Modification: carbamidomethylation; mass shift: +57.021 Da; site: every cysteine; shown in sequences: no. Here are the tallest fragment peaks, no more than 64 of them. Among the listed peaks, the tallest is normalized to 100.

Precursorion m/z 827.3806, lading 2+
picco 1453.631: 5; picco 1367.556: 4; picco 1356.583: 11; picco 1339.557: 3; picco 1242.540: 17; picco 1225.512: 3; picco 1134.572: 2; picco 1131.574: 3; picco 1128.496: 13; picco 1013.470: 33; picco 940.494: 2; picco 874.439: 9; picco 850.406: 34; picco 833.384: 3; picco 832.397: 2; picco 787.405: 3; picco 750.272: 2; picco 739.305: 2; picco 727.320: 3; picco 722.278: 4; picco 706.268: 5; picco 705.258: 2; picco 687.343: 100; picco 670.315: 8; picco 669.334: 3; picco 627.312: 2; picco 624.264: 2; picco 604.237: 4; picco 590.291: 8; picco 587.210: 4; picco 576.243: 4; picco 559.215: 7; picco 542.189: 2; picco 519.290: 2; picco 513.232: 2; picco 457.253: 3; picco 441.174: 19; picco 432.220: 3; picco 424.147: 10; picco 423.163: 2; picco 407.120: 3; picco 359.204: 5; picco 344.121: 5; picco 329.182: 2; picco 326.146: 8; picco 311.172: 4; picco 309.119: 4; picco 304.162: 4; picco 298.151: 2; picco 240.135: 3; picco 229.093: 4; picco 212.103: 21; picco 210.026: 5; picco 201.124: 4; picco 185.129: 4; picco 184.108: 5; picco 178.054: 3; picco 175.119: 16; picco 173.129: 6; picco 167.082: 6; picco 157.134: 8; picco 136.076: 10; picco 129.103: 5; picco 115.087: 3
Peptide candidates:
1) LSPNNDYYPGTQER (almost certain, 99%)
PTMs: none | Precursor error: +2.2 ppm | Share of listed intensity explained: 73% | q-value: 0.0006 | Neutral mass: 1652.747 Da | Residues whose order the peaks leave open: L1-S2, G10-T11
Explained peaks: 687.343 (y(6)); 850.406 (y(7)); 1013.470 (y(8)); 212.103 (int(PN)); 441.174 (int(PNND)); 1242.540 (y(10)); 175.119 (y(1)); 1128.496 (y(9)); 1356.583 (y(11)); 136.076 (imm(Y)); 670.315 (y(6)-17); 590.291 (y(5)); 326.146 (int(PNN)); 173.129 (a(2)); 344.121 (int(NND)); 184.108 (int(PN-28)); 1453.631 (y(12)); 604.237 (int(PNNDY)); 304.162 (y(2)); 229.093 (int(NN)); 201.124 (b(2)); 432.220 (y(3)); 1225.512 (y(10)-17); 727.320 (y(12)^2); 1339.557 (y(11)-17); 669.334 (y(6)-18); 833.384 (y(7)-17); 624.264 (b(6)-17); 832.397 (y(7)-18); 513.232 (int(PGTQE))

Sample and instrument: Proteins were subjected to digestion with trypsin. How were the spectra acquired? On Q Exactive, using HCD.